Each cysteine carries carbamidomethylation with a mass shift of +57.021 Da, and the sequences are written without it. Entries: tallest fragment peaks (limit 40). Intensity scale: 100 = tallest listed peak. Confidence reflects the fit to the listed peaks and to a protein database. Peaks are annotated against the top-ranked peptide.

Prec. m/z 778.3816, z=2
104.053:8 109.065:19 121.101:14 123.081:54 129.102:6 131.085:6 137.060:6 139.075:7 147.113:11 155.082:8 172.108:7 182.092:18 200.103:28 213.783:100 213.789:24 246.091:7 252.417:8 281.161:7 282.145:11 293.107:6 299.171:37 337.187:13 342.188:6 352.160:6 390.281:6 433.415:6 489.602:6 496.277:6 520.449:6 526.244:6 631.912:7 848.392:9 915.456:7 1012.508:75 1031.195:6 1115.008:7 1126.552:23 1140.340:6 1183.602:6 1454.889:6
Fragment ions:
104.053,imm(M)
129.102,y1-H2O
147.113,y1
155.082,internal PG
172.108,a2
182.092,b2-H2O
200.103,b2
246.091,internal MN
281.161,b3-H2O
282.145,b3-NH3
299.171,b3
496.277,y4
526.244,b5-H2O
915.456,y8
1012.508,y9
1126.552,y10
Match: QAVMNPGNTFYSVK
Confidence: 99%
Chemical formula: C69H106N18O21S
Error: -0.9 ppm
Bonds covered: 7 of 13
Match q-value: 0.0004
Organism: Synechocystis sp.

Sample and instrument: The analysed material came from Synechocystis sp. PCC 6803. The sample: strain: PCC 6803; material: cells; genotype: wild type with plasmid pVZ322S expressing Chr1_116115-3xFLAG; treatment: bait: Chr1_116115-3xFLAG; time: 24 h after rhamnose induction; medium: CD medium (high-density cultivation); extract: anti-FLAG co-immunoprecipitation eluate. Enzyme used for proteolysis: trypsin. These spectra were measured on Q Exactive HF. These are deconvoluted peaks, so an ion of higher charge, the precursor included, can appear at its 1+ m/z.